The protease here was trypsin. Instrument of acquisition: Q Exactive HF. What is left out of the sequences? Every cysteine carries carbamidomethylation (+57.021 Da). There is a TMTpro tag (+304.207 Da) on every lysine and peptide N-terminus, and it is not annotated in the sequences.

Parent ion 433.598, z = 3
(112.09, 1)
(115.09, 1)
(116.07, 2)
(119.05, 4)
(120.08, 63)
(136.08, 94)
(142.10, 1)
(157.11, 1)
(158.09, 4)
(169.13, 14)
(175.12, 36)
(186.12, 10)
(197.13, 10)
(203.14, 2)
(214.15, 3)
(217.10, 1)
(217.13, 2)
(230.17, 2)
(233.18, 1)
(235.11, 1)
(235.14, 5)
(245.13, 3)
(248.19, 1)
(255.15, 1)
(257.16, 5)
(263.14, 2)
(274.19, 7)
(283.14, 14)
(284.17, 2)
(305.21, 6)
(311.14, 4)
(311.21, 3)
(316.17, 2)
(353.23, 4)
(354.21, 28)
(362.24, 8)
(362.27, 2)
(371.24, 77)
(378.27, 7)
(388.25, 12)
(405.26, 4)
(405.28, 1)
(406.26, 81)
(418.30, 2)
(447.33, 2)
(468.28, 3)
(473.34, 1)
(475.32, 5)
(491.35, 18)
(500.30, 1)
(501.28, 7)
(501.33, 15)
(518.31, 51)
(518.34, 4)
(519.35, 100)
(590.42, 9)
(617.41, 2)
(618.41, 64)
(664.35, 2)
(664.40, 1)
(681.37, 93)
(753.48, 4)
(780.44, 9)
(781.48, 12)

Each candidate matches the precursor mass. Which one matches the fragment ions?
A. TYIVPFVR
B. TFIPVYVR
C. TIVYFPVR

Candidate C, TIVYFPVR. Matching b and y ions: 5 for A, 3 for B and 11 for C.

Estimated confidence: 0.99
Ion assignments:
112.09: imm. R-NH3
120.08: imm. F
136.08: imm. Y
157.11: y1-H2O
158.09: y1-NH3
169.13: internal PV-CO
175.12: y1
186.12: y3²⁺
197.13: internal PV
217.13: internal FP-CO
235.14: internal VY-CO
245.13: internal FP
257.16: y2-NH3
263.14: internal VY
274.19: y2
283.14: internal YF-CO
305.21: whole tag
311.14: internal YF
353.23: y3-H2O
354.21: y3-NH3
371.24: y3
378.27: a1
406.26: b1
491.35: a2
500.30: y4-H2O
501.28: y4-NH3
501.33: b2-H2O
518.31: y4
519.35: b2
590.42: a3
618.41: b3
664.35: y5-NH3
681.37: y5
753.48: a4
780.44: y6
781.48: b4